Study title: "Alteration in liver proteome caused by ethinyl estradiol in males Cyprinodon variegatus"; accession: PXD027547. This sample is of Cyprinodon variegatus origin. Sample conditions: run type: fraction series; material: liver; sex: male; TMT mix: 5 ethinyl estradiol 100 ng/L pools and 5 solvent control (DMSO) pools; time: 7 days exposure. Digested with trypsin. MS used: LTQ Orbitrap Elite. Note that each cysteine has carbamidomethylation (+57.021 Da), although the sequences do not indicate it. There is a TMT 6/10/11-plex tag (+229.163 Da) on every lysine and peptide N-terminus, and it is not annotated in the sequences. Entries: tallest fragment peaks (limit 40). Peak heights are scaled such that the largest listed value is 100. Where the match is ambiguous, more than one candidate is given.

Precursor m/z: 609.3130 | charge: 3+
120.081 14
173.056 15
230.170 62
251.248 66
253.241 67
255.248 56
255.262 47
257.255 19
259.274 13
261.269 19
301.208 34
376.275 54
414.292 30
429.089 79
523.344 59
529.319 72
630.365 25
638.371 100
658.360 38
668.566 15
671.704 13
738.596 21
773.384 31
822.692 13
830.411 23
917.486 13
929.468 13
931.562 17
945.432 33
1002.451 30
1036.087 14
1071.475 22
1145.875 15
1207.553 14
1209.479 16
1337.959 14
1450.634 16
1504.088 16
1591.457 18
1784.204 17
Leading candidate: ALDEDGDGSVDFK [confident]
Modified residues: only the fixed ones
Calculated mass: 1824.9147 Da
Precursor error: +1.3 ppm
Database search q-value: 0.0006
Species: Cyprinodon variegatus
Precursor neutral mass: 1824.917 Da
Order taken from the database: S9-V10
Peak assignments: 376.275 [y1], 523.344 [y2], 638.371 [y3], 301.208 [b1], 414.292 [b2], 529.319 [b3], 658.360 [b4], 773.384 [b5], 830.411 [b6], 945.432 [b7], 1002.451 [b8], 1450.634 [b12], 1071.475 [b9-H2O], 630.365 [a4], 173.056 [int(DG)], 120.081 [imm(F)], 230.170 [tag ion]